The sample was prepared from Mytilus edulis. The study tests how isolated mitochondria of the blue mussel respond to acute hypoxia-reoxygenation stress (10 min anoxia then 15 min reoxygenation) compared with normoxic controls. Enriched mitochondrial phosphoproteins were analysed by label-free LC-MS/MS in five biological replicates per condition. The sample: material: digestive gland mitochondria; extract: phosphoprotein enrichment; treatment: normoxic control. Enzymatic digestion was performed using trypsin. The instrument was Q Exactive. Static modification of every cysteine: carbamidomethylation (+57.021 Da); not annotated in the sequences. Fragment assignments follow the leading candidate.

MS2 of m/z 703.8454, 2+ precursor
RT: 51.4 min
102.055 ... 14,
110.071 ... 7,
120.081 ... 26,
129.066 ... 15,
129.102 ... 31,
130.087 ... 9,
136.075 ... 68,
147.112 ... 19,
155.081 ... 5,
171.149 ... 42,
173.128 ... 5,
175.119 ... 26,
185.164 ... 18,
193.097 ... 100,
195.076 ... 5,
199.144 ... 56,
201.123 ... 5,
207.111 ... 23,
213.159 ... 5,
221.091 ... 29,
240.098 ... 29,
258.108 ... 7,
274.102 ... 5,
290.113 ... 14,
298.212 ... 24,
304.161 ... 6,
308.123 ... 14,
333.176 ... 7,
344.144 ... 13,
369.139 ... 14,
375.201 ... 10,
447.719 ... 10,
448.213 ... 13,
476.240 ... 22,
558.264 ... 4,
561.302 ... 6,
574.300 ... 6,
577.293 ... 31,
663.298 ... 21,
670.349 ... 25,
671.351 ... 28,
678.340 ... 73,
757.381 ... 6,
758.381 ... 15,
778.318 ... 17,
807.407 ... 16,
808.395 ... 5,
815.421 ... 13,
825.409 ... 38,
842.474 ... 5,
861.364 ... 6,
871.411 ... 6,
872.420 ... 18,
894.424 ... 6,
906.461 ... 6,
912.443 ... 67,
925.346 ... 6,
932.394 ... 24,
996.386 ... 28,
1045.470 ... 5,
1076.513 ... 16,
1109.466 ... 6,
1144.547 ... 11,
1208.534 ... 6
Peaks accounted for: 147.112 -> y1 | 333.176 -> y3 | 448.213 -> y4 | 663.298 -> y7 | 778.318 -> y8 | 925.346 -> y9 | 996.386 -> y10 | 1109.466 -> y11 | 1208.534 -> y12 | 199.144 -> b2 | 298.212 -> b3 | 129.102 -> y1-18 | 130.087 -> y1-17 | 932.394 -> y10-64 | 1045.470 -> y11-64 | 1144.547 -> y12-64 | 171.149 -> a2 | 258.108 -> ADA internal | 274.102 -> SAD internal
Assignment: VVVIAM[+15.9949]DGSADADK (very strong, 99%)
PTMs: oxidation on M6; Theoretical neutral mass: 1405.6759 Da; Mass error: +0.2 ppm; Bonds covered: 9 of 13; Observed mass: 1405.676 Da